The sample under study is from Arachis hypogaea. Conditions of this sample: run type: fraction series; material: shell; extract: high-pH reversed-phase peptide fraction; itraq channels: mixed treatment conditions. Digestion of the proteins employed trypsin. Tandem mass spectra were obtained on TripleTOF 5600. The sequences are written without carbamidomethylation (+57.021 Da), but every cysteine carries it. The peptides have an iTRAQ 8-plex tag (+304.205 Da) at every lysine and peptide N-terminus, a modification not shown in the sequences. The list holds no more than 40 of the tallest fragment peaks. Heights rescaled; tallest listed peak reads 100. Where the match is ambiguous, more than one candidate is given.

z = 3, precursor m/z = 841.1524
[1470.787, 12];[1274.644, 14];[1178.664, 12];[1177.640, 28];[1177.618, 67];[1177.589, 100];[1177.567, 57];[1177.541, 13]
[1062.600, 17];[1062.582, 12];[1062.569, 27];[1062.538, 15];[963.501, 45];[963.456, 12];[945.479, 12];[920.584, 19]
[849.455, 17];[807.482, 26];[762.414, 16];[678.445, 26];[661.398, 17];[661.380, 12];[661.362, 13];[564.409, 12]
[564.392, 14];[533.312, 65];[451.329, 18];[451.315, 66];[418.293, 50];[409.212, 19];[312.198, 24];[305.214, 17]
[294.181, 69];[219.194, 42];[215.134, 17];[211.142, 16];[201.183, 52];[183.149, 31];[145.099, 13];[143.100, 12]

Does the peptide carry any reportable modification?
Nope.

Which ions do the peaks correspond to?
305.214 cleaved tag | 418.293 b1 | 451.315 y1 | 533.312 b2 | 564.392 y2 | 661.380 b3 | 678.445 y3 | 762.414 b4 | 807.482 y4 | 849.455 b5 | 945.479 b6-H2O | 963.501 b6 | 1062.569 b7 | 1177.589 b8 | 1274.644 b9

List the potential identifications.
LDQTSNVDPLTLLENIK
Confidence in the match: 99%

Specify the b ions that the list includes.
b1, b2, b3, b4, b5, b6, b7, b8 and b9.

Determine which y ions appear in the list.
y1, y2, y3 and y4.

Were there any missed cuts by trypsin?
None were missed.

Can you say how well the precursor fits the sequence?
The calculated m/z comes out at 841.1493, for an error of +3.7 ppm.